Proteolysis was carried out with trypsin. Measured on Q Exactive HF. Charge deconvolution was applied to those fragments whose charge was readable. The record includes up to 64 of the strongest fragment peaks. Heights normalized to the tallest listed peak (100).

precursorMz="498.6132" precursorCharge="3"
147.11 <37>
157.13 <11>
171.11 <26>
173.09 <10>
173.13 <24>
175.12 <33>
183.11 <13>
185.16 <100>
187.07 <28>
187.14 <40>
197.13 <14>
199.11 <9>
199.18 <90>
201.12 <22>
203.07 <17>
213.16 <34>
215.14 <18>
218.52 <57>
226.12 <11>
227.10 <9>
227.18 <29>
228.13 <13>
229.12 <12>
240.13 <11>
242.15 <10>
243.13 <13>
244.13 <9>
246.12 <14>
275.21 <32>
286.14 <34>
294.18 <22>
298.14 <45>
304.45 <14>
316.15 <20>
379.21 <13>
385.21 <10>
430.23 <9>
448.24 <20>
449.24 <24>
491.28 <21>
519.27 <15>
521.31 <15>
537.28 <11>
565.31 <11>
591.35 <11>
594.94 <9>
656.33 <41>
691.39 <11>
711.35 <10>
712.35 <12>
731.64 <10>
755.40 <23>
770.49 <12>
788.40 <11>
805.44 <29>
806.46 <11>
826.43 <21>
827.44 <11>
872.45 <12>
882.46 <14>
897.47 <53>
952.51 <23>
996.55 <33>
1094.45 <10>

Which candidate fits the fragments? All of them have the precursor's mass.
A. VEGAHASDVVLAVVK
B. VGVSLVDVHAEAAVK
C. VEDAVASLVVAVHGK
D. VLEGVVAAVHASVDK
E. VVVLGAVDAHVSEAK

D: VLEGVVAAVHASVDK. Series b and y, matched ions: 4 for A, 1 for B, 2 for C, 10 for D and 1 for E.

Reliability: almost certain
Identified fragments:
ion	m/z
y_1	147.11
a_2	185.16
b_2	213.16
y_2-H2O	244.13
int EGV	286.14
int AAVH	379.21
int EGVV	385.21
y_4-H2O	430.23
y_4	448.24
y_9²⁺	449.24
y_5	519.27
y_6	656.33
y_7	755.40
y_8	826.43
y_9	897.47
y_10	996.55